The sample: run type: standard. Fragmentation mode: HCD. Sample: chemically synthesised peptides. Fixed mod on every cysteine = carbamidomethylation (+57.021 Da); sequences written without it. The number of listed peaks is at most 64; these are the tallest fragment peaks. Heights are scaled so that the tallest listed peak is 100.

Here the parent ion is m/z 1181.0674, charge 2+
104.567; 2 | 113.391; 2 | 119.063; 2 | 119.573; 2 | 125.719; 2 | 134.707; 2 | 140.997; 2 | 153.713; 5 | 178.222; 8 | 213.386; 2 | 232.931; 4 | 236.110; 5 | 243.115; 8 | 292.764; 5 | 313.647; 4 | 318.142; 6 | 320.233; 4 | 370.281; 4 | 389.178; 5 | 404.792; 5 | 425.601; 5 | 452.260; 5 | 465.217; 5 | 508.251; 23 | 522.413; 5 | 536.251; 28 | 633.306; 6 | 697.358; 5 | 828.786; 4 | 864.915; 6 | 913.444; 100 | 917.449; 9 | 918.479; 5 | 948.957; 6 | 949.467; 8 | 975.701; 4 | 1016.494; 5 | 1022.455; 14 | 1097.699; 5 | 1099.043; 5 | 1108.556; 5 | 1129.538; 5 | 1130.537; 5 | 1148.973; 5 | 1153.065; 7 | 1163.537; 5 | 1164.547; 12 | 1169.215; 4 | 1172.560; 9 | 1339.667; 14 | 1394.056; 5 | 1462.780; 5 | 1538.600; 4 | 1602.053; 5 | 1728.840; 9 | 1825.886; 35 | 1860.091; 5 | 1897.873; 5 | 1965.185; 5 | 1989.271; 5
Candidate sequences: {"GPYFAPPYEPLPDGVRFFYE": "fairly high"}
Calculated monoisotopic mass: 2360.1154 Da
Precursor error: +2.1 ppm
Cleavages seen: 7 of 19
Order not shown by the fragments: G1-Y3, P7-E9, P10-L11, P12-D13, G14-E20
Peak labels: 318.14: b(3), 465.22: b(4), 536.25: b(5), 633.31: b(6), 697.36: internal PPYEPL, 864.92: y(14)^2, 913.44: y(15)^2, 917.45: y(7), 948.96: y(16)^2, 1022.46: b(9), 1099.04: b(19)-NH3^2, 1129.54: y(9), 1130.54: y(9) isotope, 1172.56: prec-NH3^2, 1339.67: y(11), 1728.84: y(14), 1825.89: y(15)